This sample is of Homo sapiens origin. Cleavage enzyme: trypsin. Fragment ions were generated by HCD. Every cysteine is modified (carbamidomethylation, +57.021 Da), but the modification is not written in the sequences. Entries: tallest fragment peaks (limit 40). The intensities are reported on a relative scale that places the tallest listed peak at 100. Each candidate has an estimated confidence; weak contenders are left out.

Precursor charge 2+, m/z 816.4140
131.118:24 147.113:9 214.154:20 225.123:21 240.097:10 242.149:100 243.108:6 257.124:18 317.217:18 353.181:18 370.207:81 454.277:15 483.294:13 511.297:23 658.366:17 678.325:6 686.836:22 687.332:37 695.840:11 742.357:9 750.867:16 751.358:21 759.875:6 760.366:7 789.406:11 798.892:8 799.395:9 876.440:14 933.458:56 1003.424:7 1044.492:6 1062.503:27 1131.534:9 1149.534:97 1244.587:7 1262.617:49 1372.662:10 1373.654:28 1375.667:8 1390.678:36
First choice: IQQLSEGSMFGHGLK
Probability: 99%
Modified residues: none; Formula: C71H114N20O22S; Precursor error: -0.2 ppm; Matched intensity: 88%; Backbone bonds with an ion: 13 of 14; From protein: Transmembrane and coiled-coil domains protein 2 (TMCC2, O75069); Location: 71-85; Species: Homo sapiens; Neutral mass: 1630.813 Da; Order not shown by the fragments: G13-L14
Peak identities:
147.113,y1
214.154,a2
225.123,b2-NH3
242.149,b2
257.124,int. QQ
317.217,y3
353.181,b3-NH3
370.207,b3
454.277,y4
483.294,b4
511.297,y5
658.366,y6
686.836,y13-H2O 2+
687.332,y13-NH3 2+
695.840,y13 2+
750.867,y14-H2O 2+
751.358,y14-NH3 2+
759.875,y14 2+
789.406,y7
876.440,y8
933.458,y9
1044.492,y10-H2O
1062.503,y10
1149.534,y11
1262.617,y12
1372.662,y13-H2O
1373.654,y13-NH3
1390.678,y13